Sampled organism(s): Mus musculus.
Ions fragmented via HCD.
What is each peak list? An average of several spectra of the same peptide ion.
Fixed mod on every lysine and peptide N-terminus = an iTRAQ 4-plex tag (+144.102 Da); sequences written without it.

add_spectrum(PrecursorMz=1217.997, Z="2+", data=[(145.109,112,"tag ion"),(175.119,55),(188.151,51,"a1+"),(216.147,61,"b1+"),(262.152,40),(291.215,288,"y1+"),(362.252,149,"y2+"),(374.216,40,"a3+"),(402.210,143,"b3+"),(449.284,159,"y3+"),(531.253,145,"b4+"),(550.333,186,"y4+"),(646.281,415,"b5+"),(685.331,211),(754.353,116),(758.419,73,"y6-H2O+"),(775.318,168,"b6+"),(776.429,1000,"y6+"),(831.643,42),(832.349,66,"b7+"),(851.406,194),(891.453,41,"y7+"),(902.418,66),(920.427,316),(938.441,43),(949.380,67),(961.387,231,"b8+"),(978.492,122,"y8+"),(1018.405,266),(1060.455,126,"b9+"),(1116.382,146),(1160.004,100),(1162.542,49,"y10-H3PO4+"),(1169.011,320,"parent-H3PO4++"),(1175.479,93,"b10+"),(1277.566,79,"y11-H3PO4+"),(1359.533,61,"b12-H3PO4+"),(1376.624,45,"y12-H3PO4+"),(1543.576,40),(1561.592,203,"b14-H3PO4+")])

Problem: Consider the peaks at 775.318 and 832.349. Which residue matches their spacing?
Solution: Here the gap is 57.031, a match for glycine (G) with its residue mass of 57.021.

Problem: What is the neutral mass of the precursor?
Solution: Neutral mass = 2 × (m/z − 1.00728) = 2433.979 Da.

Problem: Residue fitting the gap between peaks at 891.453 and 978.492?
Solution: The separation is 87.039, consistent with serine (S) at residue mass 87.032.

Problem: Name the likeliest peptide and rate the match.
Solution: AGEEDEGEVDS(ph)DSDPETSAK
Probability: 0.98
Alternatives: -

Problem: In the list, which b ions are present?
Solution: b1, b3, b4, b5, b6, b7, b8, b9 and b10.

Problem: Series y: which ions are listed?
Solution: y1, y2, y3, y4, y6, y7 and y8.

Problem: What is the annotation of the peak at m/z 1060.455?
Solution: The peak at m/z 1060.455 is b9+: the first 9 residues (AGEEDEGEV), charge 1+.